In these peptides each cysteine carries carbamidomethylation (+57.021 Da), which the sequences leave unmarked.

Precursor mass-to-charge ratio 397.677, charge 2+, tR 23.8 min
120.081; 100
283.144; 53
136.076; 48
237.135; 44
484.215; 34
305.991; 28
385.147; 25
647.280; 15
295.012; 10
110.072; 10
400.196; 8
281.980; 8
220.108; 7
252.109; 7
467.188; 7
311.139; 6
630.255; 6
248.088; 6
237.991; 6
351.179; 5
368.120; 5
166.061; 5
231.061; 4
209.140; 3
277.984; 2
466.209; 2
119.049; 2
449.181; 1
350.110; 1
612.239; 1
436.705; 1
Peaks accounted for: 110.072: imm H, 120.081: imm F, 136.076: imm Y, 209.140: internal-VH-28, 231.061: y2-17, 237.135: internal-VH, 248.088: y2, 252.109: internal-HN, 283.144: a2, 311.139: b2, 351.179: internal-VHN, 368.120: y3-17, 385.147: y3, 400.196: internal-YVH, 466.209: y4-18, 467.188: y4-17, 484.215: y4, 630.255: y5-17, 647.280: y5
Assignment: FYVHND (0.95)
Mods: none
Cleavages seen: 4 of 5
Order not fixed by the main ion series: N5-D6

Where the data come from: The material is from Homo sapiens. Ions fragmented via HCD.